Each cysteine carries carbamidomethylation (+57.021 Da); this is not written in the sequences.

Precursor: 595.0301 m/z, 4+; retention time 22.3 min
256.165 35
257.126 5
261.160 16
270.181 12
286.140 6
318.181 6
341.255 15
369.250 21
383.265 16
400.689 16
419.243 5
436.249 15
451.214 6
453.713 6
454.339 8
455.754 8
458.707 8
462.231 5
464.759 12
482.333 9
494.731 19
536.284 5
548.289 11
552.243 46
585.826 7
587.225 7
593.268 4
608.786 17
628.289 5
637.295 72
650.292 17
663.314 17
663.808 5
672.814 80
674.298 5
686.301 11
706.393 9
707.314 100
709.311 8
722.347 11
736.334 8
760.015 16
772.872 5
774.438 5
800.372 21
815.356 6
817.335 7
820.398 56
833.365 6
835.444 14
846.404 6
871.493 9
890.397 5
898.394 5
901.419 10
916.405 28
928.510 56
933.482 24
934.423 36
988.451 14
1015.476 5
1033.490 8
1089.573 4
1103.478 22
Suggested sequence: VADTMESVTVAGIDSTHDEMLR
Confidence in the match: more likely than not
Competing matches: -
Measured neutral mass: 2376.091 Da
Fragment annotation: y3 419.24 | y4 548.29 | y5 663.31 | y6 800.37 | y6^2 400.69 | y7 901.42 | y7^2 451.21 | y8 988.45 | y8^2 494.73 | y9 1103.48 | y9^2 552.24 | y10^2 608.79 | y11^2 637.30 | y12^2 672.81 | y13^2 722.35 | y14^2 772.87 | y20^3 736.33 | y21^3 760.02 | b3 286.14 | b8 833.37 | b9 934.42 | b10 1033.49 | y11-18^2 628.29 | y12-18^2 663.81 | b8-18 815.36 | b9-18 916.41 | b10-18 1015.48

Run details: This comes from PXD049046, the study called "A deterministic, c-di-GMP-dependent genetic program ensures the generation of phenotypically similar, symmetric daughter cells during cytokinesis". The sample was obtained from Myxococcus xanthus. The study asks how the diguanylate cyclase DmxA is recruited to the cell division site in Myxococcus xanthus and how its cytokinesis-timed c-di-GMP burst yields phenotypically similar daughter cells. Proximity labelling with miniTurbo-tagged baits (DmxA, FtsK) versus an sfGFP-miniTurbo control was used in cephalexin-treated cells to find divisome partners. The protease used was trypsin. MS2 spectra: HCD, acquired on Orbitrap Exploris 480.